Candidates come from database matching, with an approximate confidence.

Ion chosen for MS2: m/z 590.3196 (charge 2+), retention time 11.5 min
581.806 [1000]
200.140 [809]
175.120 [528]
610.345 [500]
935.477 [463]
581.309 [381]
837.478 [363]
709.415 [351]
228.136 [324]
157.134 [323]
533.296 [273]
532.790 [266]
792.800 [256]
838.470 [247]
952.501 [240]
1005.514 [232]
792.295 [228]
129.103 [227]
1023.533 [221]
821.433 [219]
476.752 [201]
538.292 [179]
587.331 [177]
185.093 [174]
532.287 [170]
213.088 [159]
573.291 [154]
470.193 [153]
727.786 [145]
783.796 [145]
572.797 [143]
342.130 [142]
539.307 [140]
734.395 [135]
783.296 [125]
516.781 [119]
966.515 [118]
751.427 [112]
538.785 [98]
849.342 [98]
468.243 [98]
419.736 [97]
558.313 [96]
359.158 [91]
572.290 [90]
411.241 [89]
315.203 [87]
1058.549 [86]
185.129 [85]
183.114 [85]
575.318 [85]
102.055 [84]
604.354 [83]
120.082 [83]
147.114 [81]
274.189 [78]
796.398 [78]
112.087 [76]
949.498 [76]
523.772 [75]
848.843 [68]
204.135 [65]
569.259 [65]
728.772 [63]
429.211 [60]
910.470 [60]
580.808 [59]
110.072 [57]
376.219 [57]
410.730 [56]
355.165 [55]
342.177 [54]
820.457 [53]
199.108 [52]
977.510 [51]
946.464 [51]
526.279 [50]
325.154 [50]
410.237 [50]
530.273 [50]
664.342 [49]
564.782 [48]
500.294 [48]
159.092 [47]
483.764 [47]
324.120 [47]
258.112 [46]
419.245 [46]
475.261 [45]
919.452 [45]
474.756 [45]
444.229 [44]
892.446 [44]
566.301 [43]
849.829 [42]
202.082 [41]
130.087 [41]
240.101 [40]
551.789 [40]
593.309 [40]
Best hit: NLNSFSSVRR
Assignment confidence: 0.99
Chemical formula: C49H82N18O16
Calculated monoisotopic mass: 1178.6156 Da
Backbone bonds with an ion: 6 of 9
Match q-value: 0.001
Protein match: Aspartyl/glutamyl-tRNA(Asn/Gln) amidotransferase subunit B (gatB, A0A8S0WQ50)
Protein's organism: Acididesulfobacillus acetoxydans
Stretches of unproven order: S6-R9
Marked peaks: 175.120 (y1 +R) | 604.354 (y5) | 751.427 (y6 +F) | 376.219 (y6++) | 419.736 (y7++ +S) | 952.501 (y8 +N) | 476.752 (y8++) | 533.296 (y9++ +L) | 228.136 (b2 +NL) | 342.177 (b3 +N) | 429.211 (b4 +S) | 1005.514 (b9) | 500.294 (y4-NH3) | 587.331 (y5-NH3) | 734.395 (y6-NH3) | 821.433 (y7-NH3) | 410.730 (y7-H2O++) | 935.477 (y8-NH3) | 468.243 (y8-NH3++) | 325.154 (b3-NH3) | 200.140 (a2) | 581.309 (p-H2O++) | 581.806 (p-NH3++) | 202.082 (int(NS)) | 112.087 (R-NH3 immonium) | 120.082 (F immonium)

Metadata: Sampled organism(s): Acididesulfobacillus acetoxydans. Recorded for this sample: strain: DSM 29876; material: cells; medium: anoxic basal medium with glycerol and yeast extract; time: mid-exponential phase; treatment: nitrate as electron acceptor (20 mM nitrate). The proteins underwent trypsin digestion. For these measurements the instrument was Orbitrap Exploris 480 and fragmentation was done by HCD.